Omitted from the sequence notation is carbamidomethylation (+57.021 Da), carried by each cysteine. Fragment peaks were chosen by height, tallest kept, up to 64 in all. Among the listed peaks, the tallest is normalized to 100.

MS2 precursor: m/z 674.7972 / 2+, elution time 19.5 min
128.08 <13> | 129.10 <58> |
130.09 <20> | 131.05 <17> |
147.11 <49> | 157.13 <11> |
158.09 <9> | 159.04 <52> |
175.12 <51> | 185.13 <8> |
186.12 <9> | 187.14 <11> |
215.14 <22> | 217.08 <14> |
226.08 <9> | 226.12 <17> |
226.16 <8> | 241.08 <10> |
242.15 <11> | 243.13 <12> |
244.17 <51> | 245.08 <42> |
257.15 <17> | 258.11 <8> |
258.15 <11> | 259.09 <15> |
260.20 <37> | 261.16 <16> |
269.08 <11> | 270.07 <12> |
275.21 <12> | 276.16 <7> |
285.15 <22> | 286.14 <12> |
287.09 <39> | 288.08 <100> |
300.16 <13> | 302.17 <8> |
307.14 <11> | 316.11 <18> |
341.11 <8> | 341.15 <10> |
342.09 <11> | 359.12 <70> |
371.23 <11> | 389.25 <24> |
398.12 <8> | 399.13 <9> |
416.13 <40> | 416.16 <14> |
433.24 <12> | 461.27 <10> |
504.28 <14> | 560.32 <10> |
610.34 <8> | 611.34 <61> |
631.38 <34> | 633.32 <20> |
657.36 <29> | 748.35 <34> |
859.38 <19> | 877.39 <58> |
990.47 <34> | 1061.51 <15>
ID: [+43.0058]-DEALEDEDNKK, confident, 99%
Modifications: carbamylation on the N-terminus
Chemical formula: C53H85N15O26
Bonds covered: 10 of 10
Protein's organism: Homo sapiens
Measured neutral mass: 1347.580 Da
Peak assignments:
128.08 <13> [?] | 129.10 <58> [y1-H2O] |
130.09 <20> [y1-NH3] | 131.05 <17> [a1] |
147.11 <49> [y1] | 157.13 <11> [?] |
158.09 <9> [?] | 159.04 <52> [b1] |
175.12 <51> [?] | 185.13 <8> [?] |
186.12 <9> [?] | 187.14 <11> [?] |
215.14 <22> [?] | 217.08 <14> [?] |
226.08 <9> [?] | 226.12 <17> [?] |
226.16 <8> [?] | 241.08 <10> [?] |
242.15 <11> [?] | 243.13 <12> [?] |
244.17 <51> [?] | 245.08 <42> [?] |
257.15 <17> [?] | 258.11 <8> [?] |
258.15 <11> [?] | 259.09 <15> [?] |
260.20 <37> [?] | 261.16 <16> [?] |
269.08 <11> [?] | 270.07 <12> [b2-H2O] |
275.21 <12> [y2] | 276.16 <7> [?] |
285.15 <22> [?] | 286.14 <12> [?] |
287.09 <39> [?] | 288.08 <100> [b2] |
300.16 <13> [?] | 302.17 <8> [?] |
307.14 <11> [?] | 316.11 <18> [?] |
341.11 <8> [b3-H2O] | 341.15 <10> [?] |
342.09 <11> [?] | 359.12 <70> [b3] |
371.23 <11> [?] | 389.25 <24> [y3] |
398.12 <8> [?] | 399.13 <9> [?] |
416.13 <40> [?] | 416.16 <14> [?] |
433.24 <12> [?] | 461.27 <10> [?] |
504.28 <14> [y4] | 560.32 <10> [?] |
610.34 <8> [?] | 611.34 <61> [?] |
631.38 <34> [?] | 633.32 <20> [y5] |
657.36 <29> [?] | 748.35 <34> [y6] |
859.38 <19> [y7-H2O] | 877.39 <58> [y7] |
990.47 <34> [y8] | 1061.51 <15> [y9]

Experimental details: Material from Homo sapiens was analysed. Digestion of the proteins employed trypsin. The fragments were produced by HCD.